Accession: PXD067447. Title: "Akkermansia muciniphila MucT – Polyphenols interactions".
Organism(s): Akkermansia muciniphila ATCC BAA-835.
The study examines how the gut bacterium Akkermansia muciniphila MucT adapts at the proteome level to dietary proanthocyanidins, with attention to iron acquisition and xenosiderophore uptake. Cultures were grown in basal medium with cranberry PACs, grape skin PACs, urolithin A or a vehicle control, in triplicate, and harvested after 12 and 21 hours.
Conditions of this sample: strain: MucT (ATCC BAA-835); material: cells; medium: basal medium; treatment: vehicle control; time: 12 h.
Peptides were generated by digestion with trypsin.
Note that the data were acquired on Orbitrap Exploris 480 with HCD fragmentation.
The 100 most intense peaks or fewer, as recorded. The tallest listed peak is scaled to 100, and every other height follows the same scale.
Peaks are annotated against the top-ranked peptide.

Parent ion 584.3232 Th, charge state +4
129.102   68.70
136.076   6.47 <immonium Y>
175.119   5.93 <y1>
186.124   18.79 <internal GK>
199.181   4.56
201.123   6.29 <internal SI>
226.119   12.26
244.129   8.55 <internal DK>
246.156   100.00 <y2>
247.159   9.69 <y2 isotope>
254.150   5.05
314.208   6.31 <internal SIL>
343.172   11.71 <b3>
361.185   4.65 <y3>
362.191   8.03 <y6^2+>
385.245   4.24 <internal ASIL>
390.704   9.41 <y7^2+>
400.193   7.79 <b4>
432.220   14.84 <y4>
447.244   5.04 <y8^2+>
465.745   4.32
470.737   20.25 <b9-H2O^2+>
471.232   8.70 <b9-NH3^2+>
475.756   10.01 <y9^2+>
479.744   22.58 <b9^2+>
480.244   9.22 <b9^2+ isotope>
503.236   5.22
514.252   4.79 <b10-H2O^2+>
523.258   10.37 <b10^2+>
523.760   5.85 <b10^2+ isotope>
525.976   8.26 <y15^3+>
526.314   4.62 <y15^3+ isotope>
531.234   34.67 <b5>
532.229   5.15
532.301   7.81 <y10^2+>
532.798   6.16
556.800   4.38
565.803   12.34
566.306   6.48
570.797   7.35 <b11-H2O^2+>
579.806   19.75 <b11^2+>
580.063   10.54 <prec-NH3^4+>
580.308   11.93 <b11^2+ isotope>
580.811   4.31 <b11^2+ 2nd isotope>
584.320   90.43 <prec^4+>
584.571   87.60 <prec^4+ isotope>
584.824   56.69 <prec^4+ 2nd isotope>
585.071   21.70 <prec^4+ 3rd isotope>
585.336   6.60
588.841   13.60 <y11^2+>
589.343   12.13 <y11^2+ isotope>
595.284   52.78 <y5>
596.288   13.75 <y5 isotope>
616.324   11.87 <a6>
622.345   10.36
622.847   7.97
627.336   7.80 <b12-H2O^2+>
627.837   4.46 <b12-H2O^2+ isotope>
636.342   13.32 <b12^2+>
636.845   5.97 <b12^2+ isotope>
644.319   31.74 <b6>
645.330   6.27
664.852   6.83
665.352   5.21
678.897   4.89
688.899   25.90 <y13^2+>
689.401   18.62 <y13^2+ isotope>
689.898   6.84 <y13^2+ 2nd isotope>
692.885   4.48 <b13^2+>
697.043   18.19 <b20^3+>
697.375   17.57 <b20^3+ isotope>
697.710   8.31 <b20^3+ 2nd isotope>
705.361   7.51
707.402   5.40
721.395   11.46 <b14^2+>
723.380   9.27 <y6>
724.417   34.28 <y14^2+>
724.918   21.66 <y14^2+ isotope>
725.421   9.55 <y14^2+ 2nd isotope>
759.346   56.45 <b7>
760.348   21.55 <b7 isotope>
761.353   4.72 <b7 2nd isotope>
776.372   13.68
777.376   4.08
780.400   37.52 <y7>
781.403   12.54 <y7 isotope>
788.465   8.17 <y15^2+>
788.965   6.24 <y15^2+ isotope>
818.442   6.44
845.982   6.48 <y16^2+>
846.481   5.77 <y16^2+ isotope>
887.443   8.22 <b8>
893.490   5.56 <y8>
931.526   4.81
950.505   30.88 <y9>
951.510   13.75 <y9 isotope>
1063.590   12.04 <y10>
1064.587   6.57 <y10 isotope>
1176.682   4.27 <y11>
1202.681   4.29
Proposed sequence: RADGMLDKASILLGLGKYADAR
P(correct): 99%
Close rivals: none
Modifications: none
Chemical formula: C101H172N30O31S
Calculated mass: 2333.2525 Da
Mass error: +4.8 ppm
Explained intensity: 85%
Bonds covered: 19 of 21
Protein's organism: Akkermansia muciniphila
Neutral mass: 2333.264 Da